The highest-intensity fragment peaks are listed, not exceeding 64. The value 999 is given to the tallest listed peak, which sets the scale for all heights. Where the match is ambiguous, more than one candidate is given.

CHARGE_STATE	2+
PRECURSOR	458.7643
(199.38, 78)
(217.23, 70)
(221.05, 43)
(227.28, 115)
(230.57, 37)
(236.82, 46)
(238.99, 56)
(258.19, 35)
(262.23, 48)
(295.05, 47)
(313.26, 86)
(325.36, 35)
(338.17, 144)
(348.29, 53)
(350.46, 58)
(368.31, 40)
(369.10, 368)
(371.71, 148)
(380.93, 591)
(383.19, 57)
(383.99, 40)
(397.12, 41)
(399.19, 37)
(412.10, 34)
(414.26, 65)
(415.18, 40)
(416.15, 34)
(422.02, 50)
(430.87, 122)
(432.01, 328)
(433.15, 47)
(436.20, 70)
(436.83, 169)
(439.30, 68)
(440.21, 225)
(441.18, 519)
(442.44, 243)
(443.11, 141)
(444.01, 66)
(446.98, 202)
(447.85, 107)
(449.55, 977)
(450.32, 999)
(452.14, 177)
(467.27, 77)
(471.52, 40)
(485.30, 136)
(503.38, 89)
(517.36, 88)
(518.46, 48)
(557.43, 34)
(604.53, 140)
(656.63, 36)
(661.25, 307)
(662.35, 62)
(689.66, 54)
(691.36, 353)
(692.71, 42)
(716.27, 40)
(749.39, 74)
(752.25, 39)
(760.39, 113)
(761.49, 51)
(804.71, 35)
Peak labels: precursor-H2O 2+ = 449.55, y8 2+ = 380.93, y4 = 432.01, y7 = 661.25, y6 = 604.53, b6 = 485.30, y8 = 760.39, y5 = 503.38, b4 = 313.26, b6-H2O = 467.27, y7 iso1 = 662.35, y8 iso1 = 761.49, y2 = 262.23, y4 iso1 = 433.15
Top hit: GVVGTAGISR [almost certain, 98%]
Mods: none
Formula: C38H69N13O13
Monoisotopic mass: 915.5138 Da
Precursor error: +0.3 ppm
Cleavages seen: 6 of 9
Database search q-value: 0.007
Protein: Peptidase A1 domain-containing protein (KP509_15G063700, A0A8T2T5H7)
Residues: 188-197
Species: Ceratopteris richardii
Order not fixed by the main ion series: G1-V2, G7-I8, S9-R10

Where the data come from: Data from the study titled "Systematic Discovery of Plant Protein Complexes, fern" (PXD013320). Species of origin: Ceratopteris richardii. Recorded for this sample: run type: fraction series; material: frond extract; extract: native extract, size exclusion chromatography. Enzyme: trypsin. Instrument for these spectra: Orbitrap Fusion. Expect fragment mass errors of up to 0.5 m/z.